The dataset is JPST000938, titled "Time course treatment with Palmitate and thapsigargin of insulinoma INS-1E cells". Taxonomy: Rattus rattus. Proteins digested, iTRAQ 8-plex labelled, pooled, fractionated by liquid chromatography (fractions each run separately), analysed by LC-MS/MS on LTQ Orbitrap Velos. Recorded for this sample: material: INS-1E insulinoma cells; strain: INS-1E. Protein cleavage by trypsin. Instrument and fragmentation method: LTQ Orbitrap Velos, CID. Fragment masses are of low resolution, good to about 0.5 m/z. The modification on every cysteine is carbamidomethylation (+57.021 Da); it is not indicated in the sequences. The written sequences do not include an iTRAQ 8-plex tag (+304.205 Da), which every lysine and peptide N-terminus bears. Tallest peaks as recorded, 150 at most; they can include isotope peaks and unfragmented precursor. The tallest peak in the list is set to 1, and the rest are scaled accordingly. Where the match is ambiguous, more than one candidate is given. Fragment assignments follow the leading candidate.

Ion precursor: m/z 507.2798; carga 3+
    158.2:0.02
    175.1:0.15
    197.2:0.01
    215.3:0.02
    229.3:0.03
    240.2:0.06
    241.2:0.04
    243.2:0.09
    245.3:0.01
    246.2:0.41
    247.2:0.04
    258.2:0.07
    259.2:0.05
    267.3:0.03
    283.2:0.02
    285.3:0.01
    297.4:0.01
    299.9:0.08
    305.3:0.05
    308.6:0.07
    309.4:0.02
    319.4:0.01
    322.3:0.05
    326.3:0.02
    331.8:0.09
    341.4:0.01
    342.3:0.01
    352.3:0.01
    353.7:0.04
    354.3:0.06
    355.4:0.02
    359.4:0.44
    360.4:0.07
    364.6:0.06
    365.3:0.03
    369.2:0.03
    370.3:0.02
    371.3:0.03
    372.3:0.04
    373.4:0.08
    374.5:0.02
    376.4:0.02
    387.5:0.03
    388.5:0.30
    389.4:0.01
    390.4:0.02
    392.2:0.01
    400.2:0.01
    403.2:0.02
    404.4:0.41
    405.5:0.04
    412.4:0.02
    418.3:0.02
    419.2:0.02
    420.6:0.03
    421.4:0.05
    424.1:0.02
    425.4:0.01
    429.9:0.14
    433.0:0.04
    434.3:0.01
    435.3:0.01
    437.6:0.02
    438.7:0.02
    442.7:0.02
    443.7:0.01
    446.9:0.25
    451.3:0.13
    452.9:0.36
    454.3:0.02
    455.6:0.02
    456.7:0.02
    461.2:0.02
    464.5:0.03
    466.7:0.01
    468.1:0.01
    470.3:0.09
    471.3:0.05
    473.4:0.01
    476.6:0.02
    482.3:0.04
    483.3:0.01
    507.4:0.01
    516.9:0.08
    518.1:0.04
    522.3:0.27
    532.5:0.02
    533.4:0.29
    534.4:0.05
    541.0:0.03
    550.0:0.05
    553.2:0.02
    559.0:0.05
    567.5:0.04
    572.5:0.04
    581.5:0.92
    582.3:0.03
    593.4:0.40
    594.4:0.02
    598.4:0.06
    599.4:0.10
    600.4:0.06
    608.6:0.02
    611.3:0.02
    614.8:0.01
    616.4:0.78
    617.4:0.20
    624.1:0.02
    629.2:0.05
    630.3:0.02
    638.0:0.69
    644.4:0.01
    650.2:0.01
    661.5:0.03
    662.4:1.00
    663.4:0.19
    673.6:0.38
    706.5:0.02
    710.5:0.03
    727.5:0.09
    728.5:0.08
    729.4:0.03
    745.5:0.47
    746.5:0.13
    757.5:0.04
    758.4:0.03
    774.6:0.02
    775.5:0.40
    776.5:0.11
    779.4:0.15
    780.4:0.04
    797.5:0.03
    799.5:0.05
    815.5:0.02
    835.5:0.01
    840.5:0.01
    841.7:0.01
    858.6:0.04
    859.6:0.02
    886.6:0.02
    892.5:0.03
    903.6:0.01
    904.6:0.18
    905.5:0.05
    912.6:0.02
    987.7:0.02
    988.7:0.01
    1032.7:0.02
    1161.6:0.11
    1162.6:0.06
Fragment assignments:
175.1 y1
246.2 y2
359.4 y3
616.4 y5
745.5 y6
373.4 y6^2
858.6 y7
429.9 y7^2
559.0 y9^2
404.4 b1
533.4 b2
662.4 b3
331.8 b3^2
775.5 b4
388.5 b4^2
904.6 b5
452.9 b5^2
1032.7 b6
516.9 b6^2
1161.6 b7
581.5 b7^2
638.0 b8^2
673.6 b9^2
158.2 y1-NH3
470.3 y4-H2O
757.5 b4-H2O
360.4 y3 iso1
405.5 b1 iso1
534.4 b2 iso1
617.4 y5 iso1
663.4 b3 iso1
746.5 y6 iso1
776.5 b4 iso1
859.6 y7 iso1
905.5 b5 iso1
1162.6 b7 iso1
Assignment: VEELEQELAR
Reliability: confident, 99%
Chemical formula: C58[13C]7H110N17[15N]O23
Matched intensity: 67%
From protein: Ubiquitin-like modifier-activating enzyme 5 (Uba5, Q5M7A4)
Protein positions: 12-21
Precursor neutral mass: 1518.818 Da
Residues whose order the peaks leave open: none